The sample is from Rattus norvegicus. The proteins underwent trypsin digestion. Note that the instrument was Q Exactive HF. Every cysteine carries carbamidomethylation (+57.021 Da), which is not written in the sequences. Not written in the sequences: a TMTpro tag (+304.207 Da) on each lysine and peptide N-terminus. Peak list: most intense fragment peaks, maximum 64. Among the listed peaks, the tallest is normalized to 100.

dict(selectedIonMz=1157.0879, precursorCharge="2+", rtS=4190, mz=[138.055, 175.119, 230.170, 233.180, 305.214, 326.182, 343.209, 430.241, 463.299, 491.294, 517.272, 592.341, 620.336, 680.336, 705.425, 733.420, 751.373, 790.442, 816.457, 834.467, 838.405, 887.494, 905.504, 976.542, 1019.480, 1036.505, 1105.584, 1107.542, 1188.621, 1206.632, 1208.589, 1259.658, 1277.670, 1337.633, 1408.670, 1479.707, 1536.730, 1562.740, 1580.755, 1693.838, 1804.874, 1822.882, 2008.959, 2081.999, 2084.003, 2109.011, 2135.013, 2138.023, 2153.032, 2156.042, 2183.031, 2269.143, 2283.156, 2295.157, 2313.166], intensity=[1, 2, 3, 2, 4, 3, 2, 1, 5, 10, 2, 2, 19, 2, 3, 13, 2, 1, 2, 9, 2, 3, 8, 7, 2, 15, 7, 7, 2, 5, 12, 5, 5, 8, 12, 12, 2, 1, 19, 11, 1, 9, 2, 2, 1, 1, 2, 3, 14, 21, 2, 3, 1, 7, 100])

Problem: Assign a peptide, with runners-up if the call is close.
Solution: WEITAAETAPTSAYSSPAR
How sure: confident, 99%

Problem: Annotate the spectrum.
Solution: 2313.166 [precursor]; 620.336 [b2]; 1580.755 [y16]; 1036.505 [y10]; 733.420 [b3]; 1479.707 [y15]; 1408.670 [y14]; 1208.589 [y12]; 1693.838 [y17]; 491.294 [b1]; 1822.882 [y18]; 834.467 [b4]; 1337.633 [y13]; 905.504 [b5]; 976.542 [b6]; 1107.542 [y11]; 1105.584 [b7]; 463.299 [a1]; 1277.670 [b9]; 1259.658 [b9-H2O]; 1206.632 [b8]; 305.214 [tag ion]; 887.494 [b5-H2O]; 705.425 [a3]; 326.182 [y3-NH3]; 592.341 [a2]; 175.119 [y1]; 1188.621 [b8-H2O]; 343.209 [y3]; 838.405 [y8]; 680.336 [y6]; 816.457 [b4-H2O]; 1019.480 [y10-NH3]; 517.272 [y5]; 751.373 [y7]; 430.241 [y4]; 1804.874 [y18-H2O]; 1562.740 [y16-H2O]

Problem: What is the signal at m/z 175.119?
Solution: m/z 175.119, ion y1, the last residue (R), charge 1+.

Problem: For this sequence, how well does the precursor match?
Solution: The mass error is +0.1 ppm, as the calculated m/z is 1157.0877.

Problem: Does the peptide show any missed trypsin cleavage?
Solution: Zero.